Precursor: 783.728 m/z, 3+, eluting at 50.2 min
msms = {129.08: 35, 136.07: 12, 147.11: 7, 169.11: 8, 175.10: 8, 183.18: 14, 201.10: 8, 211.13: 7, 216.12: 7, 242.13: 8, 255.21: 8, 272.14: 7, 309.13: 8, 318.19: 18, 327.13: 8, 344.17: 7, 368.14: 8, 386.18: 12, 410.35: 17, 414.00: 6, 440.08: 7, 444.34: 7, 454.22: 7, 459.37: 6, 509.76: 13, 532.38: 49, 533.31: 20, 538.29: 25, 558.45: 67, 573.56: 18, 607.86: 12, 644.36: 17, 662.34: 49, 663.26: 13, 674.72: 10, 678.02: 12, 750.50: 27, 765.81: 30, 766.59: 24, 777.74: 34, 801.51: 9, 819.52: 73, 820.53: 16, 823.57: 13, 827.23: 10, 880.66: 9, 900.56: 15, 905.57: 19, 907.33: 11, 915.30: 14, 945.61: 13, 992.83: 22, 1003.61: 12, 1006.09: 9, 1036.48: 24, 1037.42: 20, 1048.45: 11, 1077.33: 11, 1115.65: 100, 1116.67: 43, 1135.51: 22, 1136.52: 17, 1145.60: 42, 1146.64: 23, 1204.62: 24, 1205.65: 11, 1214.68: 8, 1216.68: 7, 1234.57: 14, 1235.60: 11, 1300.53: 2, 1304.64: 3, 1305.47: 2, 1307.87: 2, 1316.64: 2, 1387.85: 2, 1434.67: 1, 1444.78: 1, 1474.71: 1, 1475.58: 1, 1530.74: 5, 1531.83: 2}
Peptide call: GSKADEDGFEVVPIQDPVKYR
Conf.: firm
Mods: none; Molecular formula: C104H161N27O35; Theoretical neutral mass: 2348.1648 Da; Share of listed intensity explained: 43%; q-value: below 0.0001; Taxon: Mus musculus; Precursor neutral mass: 2348.162 Da; Order not shown by the fragments: G1-A4, E6-F9, P13-I14, Q15-D16, P17-Y20
Assignments:
- imm. Y, 136.07
- y1, 175.10
- b3-H2O, 255.21
- b4-NH3, 327.13
- b4, 344.17
- b9++, 454.22
- b5, 459.37
- b10-H2O++ or y8++, 509.76
- y9++, 558.45
- y10++, 607.86
- y5-H2O, 644.36
- y5, 662.34
- y5 13C, 663.26
- precursor-H2O+++, 777.74
- y7, 905.57
- b9, 907.33
- y17++, 1003.61
- b10, 1036.48
- b10 13C, 1037.42
- y9, 1115.65
- y9 13C, 1116.67
- b11, 1135.51
- b11 13C, 1136.52
- y10, 1214.68
- b12-H2O, 1216.68
- b12, 1234.57
- b12 13C, 1235.60
- b14, 1444.78

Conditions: Sample species: Mus musculus. Sample conditions: strain: TX1072 female embryonic stem cell line or derived clone; material: embryonic stem cell nuclear extract; extract: anti-FLAG immunoprecipitation, on-bead digest. Protein digestion was performed with trypsin. Acquired on Orbitrap Fusion with HCD. The fragment scans are low resolution (about ±0.5 m/z).